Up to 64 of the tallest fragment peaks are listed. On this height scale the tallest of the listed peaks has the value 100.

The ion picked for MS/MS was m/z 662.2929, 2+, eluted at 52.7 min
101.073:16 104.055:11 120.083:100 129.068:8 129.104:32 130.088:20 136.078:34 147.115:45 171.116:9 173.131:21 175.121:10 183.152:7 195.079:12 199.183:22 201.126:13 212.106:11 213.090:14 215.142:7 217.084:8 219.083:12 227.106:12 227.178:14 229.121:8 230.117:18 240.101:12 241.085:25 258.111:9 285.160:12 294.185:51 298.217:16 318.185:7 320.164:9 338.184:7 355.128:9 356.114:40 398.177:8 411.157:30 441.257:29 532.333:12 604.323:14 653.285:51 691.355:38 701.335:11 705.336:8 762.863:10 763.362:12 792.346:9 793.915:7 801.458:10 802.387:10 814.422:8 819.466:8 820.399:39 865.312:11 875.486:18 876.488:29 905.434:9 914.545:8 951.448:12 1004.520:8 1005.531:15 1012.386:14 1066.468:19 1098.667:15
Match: QEDMESYFFK, probability 99%
Elemental formula: C60H82N12O20S | Calculated monoisotopic mass: 1322.5489 Da | Intensity explained: 60% | Precursor neutral mass: 1322.571 Da
Peak identities: y1 147.12 | y2 294.19 | y3 441.26 | y4 604.32 | y5 691.36 | y6 820.40 | y7 951.45 | y8 1066.47 | b2 258.11 | y1-H2O 129.10 | y1-NH3 130.09 | y6-H2O 802.39 | b2-H2O 240.10 | b2-NH3 241.09 | b3-H2O 355.13 | b3-NH3 356.11 | b7-H2O 865.31 | b8-H2O 1012.39 | a1 101.07 | a2 230.12 | prec-H2O^2 653.29 | int ES 217.08 | int SYF 398.18 | immonium M 104.06 | immonium F 120.08 | immonium Y 136.08
Probable co-eluting peptide: IIALIEQQGIVK (2+), giving b2 227.18 | b3 298.22 | y7 801.46 | y8 914.55 | y10 1098.67

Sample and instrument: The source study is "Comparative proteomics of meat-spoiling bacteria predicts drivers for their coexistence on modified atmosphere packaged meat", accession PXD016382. Sample conditions: material: bacterial cells; medium: meat simulation medium; time: exponential growth phase. The protease here was trypsin. Fragmentation was carried out by HCD, with Q Exactive HF-X as the instrument.